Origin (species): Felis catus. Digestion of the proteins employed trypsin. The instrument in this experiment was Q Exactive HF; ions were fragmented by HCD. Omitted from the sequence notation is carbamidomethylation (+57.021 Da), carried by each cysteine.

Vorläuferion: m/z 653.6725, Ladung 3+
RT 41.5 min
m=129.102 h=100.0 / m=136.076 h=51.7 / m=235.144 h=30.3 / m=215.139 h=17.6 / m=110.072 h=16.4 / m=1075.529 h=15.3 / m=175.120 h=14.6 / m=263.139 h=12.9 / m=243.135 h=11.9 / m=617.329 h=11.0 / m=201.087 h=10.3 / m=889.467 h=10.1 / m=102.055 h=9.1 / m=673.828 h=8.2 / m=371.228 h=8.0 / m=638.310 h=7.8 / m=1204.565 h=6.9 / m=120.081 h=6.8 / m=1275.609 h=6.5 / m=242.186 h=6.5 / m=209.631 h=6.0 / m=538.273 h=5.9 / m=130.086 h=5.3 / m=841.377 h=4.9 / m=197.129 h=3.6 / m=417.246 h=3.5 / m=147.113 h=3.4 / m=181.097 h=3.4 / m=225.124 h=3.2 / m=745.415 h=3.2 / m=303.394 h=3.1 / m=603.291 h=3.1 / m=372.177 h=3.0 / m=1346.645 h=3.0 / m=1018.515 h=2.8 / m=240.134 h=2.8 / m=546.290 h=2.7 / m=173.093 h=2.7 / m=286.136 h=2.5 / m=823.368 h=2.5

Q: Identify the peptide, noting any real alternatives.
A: LKELEAAEGEGSKAELER
Confidence: near certain
Alternatives: none

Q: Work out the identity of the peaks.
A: 1075.529 y10 | 175.120 y1 | 617.329 y5 | 889.467 y8 | 102.055 immonium E | 673.828 y13 2+ | 371.228 b3 | 638.310 y12 2+ | 1204.565 y11 | 1275.609 y12 | 242.186 b2 | 538.273 y10 2+ | 417.246 y3 | 745.415 y6 | 372.177 internal-ELE | 1346.645 y13 | 1018.515 y9 | 546.290 y4

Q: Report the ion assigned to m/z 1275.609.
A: m/z 1275.609 is assigned as y12, that is, the last 12 residues (AEGEGSKAELER), charge 1+.

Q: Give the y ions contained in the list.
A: y1, y3, y4, y5, y6, y8, y9, y10, y11, y12 and y13.

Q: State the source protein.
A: Hsp90 co-chaperone Cdc37 (CDC37, A0ABI8AJE7), residues 68 to 85.

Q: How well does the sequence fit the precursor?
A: That is an error of 0.0 ppm, since the calculated m/z is 653.6725.